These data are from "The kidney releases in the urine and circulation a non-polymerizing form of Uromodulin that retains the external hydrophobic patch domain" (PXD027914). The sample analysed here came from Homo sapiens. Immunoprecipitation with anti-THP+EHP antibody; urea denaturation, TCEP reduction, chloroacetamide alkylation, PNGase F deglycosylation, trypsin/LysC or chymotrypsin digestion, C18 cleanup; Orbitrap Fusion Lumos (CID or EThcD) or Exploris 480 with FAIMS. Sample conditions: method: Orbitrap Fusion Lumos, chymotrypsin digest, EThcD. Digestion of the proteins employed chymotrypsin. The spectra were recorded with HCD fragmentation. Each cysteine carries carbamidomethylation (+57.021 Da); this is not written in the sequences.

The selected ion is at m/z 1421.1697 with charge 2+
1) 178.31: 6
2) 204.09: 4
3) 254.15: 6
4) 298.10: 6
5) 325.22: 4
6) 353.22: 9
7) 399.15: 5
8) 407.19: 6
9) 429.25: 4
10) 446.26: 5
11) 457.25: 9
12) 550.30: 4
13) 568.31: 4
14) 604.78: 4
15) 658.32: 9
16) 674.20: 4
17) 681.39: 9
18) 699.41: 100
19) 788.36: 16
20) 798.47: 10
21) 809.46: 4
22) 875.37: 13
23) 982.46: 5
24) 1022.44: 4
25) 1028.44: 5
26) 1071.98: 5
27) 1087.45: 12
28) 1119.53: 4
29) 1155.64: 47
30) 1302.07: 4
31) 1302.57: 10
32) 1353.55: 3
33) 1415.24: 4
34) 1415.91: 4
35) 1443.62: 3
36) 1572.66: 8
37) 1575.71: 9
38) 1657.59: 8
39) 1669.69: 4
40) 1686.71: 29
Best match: IRGSEDGCPN[Deamidated]NELENPPYVPGVVGGTL (prob. 85%)
Formula: C121H189N33O44S | Cleavages seen: 9 of 26 | From protein: Lysosomal alpha-glucosidase (GAA, P10253) | Location: 526-552 | Observed mass: 2840.325 Da | Stretches of unproven order: I1-D6, G7-C8, P9-N10, N11-L13, P16-Y18, P20-V22, V23-L27
Fragment ions:
446.26: y5
699.41: y8 +PGV
798.47: y9 +V
1155.64: y12 +PPY
658.32: b6
875.37: b8 +GC
1087.45: b10 +PN[Deamidated]
1443.62: b13 +NEL
1572.66: b14 +E
1686.71: b15 +N
1022.44: b18 2+ +PPY
1071.98: b19 2+ +V
681.39: y8-H2O
1669.69: b15-NH3
254.15: internal VPG
353.22: internal VPGV
457.25: internal PPYV